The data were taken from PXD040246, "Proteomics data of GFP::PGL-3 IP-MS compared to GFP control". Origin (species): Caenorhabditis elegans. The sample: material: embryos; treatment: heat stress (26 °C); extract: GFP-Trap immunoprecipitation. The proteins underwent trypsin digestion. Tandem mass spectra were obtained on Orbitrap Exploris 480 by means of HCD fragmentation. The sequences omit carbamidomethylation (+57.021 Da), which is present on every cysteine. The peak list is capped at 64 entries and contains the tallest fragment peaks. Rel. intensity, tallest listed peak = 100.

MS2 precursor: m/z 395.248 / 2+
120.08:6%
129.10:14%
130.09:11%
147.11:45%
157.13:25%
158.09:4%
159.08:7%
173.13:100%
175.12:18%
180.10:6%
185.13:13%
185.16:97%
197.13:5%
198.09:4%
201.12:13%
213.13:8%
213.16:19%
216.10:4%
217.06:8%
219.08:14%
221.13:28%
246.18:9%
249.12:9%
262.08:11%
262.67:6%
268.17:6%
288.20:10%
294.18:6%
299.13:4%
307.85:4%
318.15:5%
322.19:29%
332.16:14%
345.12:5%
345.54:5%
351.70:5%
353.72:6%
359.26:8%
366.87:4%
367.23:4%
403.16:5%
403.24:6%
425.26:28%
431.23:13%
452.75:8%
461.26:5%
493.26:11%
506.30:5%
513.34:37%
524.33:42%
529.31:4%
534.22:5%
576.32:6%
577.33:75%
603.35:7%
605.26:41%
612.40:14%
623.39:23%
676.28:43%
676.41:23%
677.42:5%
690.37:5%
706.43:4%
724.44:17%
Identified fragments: y(1) +K = 147.11 | y(2) +V = 246.18 | y(3) +L = 359.26 | y(4) +M[+15.9949] = 506.30 | y(5) +A = 577.33 | y(6) +V = 676.41 | b(2) +LV = 213.16 | b(4) +AM[+15.9949] = 431.23 | y(1)-H2O = 129.10 | y(1)-NH3 = 130.09 | y(5)-CH4SO = 513.34 | y(6)-CH4SO = 612.40 | b(4)-CH4SO = 367.23 | a(2) = 185.16 | a(4) = 403.24 | int VAM[+15.9949] = 318.15 | int AM[+15.9949]L = 332.16
Match: LVAM[+15.9949]LVK
Chance of being right: 99%
PTMs: oxidation on M4
Elemental formula: C36H68N8O9S
Intensity explained: 39%
Bond coverage: 6 of 6
Protein match: CCR4-NOT transcription complex subunit 11 (ntl-11, Q9NA34)
Species: Caenorhabditis elegans
Order not shown by the fragments: none